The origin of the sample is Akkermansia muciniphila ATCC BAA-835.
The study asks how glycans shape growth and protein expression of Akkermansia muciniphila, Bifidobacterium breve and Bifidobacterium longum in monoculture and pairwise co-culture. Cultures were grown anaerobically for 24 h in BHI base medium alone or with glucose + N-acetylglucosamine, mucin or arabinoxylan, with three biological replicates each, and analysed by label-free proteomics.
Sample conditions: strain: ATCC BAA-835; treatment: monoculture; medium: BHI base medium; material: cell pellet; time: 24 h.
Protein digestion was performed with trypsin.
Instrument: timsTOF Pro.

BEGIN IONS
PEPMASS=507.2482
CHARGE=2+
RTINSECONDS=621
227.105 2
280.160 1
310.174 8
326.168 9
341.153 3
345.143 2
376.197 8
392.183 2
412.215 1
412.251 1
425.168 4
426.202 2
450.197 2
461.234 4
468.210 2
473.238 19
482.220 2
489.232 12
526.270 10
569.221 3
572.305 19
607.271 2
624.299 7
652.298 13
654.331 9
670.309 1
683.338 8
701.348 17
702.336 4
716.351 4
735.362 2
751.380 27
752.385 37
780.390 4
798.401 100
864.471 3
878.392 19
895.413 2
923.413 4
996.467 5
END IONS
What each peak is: 310.174 -> y2, 473.238 -> y3, 572.305 -> y4, 701.348 -> y5, 798.401 -> y6, 683.338 -> y5-H2O, 780.390 -> y6-H2O, 895.413 -> y7-NH3, 425.168 -> b4-NH3, 326.168 -> int. PEV, 392.183 -> int. EVY, 426.202 -> int. VYY, 489.232 -> int. PEVY, 652.298 -> int. PEVYY
Proposed peptide: TNPEVYYK
Confidence: confident
Other candidates: none in contention
Modified residues: none
Chemical formula: C47H68N10O15
Calculated monoisotopic mass: 1012.4866 Da
Bond coverage: 5 of 7
Protein match: PDZ domain-containing protein (Amuc_2107, B2UPN8)
Location: 894-901
Order not fixed by the main ion series: T1-N2, Y7-K8